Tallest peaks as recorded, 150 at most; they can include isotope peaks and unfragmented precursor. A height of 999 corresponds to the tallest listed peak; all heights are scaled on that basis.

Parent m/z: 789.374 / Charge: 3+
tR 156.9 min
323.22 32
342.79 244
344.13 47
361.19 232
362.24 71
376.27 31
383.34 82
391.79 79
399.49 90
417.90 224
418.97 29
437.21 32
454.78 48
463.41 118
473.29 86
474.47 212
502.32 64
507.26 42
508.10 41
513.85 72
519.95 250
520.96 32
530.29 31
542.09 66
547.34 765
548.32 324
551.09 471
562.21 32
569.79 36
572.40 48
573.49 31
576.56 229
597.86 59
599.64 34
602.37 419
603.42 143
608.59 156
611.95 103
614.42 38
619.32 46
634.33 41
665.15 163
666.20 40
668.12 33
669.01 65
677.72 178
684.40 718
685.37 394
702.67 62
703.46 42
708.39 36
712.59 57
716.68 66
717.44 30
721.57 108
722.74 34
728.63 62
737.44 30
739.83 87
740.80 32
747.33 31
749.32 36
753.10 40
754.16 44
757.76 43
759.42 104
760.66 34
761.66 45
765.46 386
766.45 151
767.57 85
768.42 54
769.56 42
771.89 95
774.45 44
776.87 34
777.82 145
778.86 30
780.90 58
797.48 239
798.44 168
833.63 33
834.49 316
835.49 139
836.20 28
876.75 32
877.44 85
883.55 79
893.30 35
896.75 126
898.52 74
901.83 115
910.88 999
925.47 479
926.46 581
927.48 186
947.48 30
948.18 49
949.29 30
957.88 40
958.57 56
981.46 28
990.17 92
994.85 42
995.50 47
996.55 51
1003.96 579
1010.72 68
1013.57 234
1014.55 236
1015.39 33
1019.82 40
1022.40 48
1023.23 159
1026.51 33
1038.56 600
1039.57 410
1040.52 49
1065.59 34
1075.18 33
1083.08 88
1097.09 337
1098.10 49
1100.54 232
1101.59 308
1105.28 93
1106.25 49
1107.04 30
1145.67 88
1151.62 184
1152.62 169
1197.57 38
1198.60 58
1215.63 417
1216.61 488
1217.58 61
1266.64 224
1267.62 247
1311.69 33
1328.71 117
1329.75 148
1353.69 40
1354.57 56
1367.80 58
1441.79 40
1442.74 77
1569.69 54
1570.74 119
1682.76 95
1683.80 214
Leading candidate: [TMT6plex]-NEEYC[Carbamidomethyl]LLDSSEIHWWR
ID confidence: high
Close rivals: none
Chemical formula: C103[13C]4H153N26[15N]O32S
Calculated monoisotopic mass: 2365.1000 Da
Bond coverage: 13 of 15
Neutral mass: 2365.100 Da
Residues the ladder does not order: N1-E2, W15-R16
Peak annotations:
mz,ion
342.79,y4 2+
361.19,y2
362.24,y2 M+1
383.34,b4 2+
399.49,y5 2+
463.41,b5 2+
473.29,b2
519.95,b6 2+
530.29,y3-NH3
547.34,y3
548.32,y3 M+1
551.09,y8 2+
576.56,b7 2+
602.37,b3
603.42,b3 M+1
608.59,y9 2+
665.15,y10 2+
677.72,b9 2+
684.40,y4
685.37,y4 M+1
721.57,y11 2+
765.46,b4
766.45,b4 M+1
797.48,y5
910.88,b13 2+
925.47,b5
926.46,y6
927.48,y6 M+1
947.48,y14 2+
995.50,y7-H2O
996.55,y7-NH3
1003.96,b14 2+
1013.57,y7
1038.56,b6
1039.57,b6 M+1
1100.54,y8
1151.62,b7
1152.62,b7 M+1
1215.63,y9
1266.64,b8
1328.71,y10
1353.69,b9
1441.79,y11
1569.69,b11
1682.76,b12

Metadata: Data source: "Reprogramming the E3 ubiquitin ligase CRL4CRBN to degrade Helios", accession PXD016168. The sample was obtained from Homo sapiens. The sample: run type: fraction series; strain: Jurkat; material: cells; health: T-cell acute lymphoblastic leukemia cell line; time: 4 hours; tmt channels: vehicle (DMSO) x3, ALV1 1 µM, ALV2 1 µM; fraction: 23. Cleaved with trypsin. Fragmentation by CID; spectra measured on Orbitrap Fusion Lumos. The fragment scans are low resolution (about ±0.5 m/z).